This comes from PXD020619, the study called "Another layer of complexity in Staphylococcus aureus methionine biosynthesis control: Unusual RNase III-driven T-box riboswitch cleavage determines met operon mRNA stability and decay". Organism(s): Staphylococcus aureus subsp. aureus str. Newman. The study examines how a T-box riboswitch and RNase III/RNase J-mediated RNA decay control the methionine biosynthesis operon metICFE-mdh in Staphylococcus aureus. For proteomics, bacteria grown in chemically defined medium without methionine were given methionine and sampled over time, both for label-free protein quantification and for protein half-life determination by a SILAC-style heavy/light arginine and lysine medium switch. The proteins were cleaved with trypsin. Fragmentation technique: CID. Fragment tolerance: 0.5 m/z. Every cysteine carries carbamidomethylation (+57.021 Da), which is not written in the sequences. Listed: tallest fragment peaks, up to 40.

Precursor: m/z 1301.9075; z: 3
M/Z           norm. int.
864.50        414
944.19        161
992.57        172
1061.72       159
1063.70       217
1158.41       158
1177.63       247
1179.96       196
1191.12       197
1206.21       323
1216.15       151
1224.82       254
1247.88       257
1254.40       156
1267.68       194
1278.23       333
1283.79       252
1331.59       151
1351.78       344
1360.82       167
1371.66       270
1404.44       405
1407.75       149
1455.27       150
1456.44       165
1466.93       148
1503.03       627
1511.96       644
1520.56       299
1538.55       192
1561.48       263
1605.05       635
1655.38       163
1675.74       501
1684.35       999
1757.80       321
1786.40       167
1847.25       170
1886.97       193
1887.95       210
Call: SGSTGFGTSVNTSSNATSKDESFTSN[Deamidated]SSNAQATDSVSER (prob. 30%); else SGSTGFGTSVNTSSN[Deamidated]ATSKDESFTSNSSNAQATDSVSER (prob. 25%); else SGSTGFGTSVNTSSNATSKDESFTSNSSNAQATDSVSER at M+1 (prob. 15%); else SGSTGFGTSVN[Deamidated]TSSNATSKDESFTSNSSNAQATDSVSER (prob. 5%)
Assigned peaks (top candidate):
y8	864.50
y9 +Q	992.57
y10 +A	1063.70
y11 +N	1177.63
y13 +SS	1351.78
y27^2	1404.44
y28^2 +T	1455.27
y31^2 +SVN	1605.05
y33^2 +GT	1684.35
y35^2 +GF	1786.40
b20	1886.97
b20^2	944.19
b31^2	1520.56
y23-H2O^2	1216.15
b34-H2O^2	1655.38
b31-H2O^2 or y29^2	1511.96
b20+i	1887.95